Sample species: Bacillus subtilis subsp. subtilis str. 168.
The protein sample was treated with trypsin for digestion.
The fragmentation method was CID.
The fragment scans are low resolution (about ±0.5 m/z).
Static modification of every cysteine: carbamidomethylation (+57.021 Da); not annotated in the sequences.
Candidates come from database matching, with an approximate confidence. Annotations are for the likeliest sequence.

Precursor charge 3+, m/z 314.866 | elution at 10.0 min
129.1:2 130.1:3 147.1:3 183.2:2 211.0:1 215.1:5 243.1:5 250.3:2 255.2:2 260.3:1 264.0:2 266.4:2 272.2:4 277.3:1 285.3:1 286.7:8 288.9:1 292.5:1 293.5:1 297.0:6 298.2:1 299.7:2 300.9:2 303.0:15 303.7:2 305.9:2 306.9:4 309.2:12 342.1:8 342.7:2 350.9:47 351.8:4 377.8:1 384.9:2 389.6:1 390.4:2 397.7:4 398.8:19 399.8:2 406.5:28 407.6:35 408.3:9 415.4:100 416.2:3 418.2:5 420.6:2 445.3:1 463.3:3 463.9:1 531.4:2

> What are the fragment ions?
147.1 -> y1 +K; 303.0 -> y2 +R; 350.9 -> y5(2+) +RQI; 415.4 -> y6(2+) +E; 243.1 -> b2 +LE; 398.8 -> b6(2+); 130.1 -> y1-NH3; 215.1 -> a2; 406.5 -> y6-H2O(2+) or y6-NH3(2+); 309.2 -> p-H2O(3+)

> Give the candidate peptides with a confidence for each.
LERQIRK [strong, 95%]

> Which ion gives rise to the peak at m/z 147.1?
Identity of m/z 147.1: y1 - the last residue (K), charge 1+.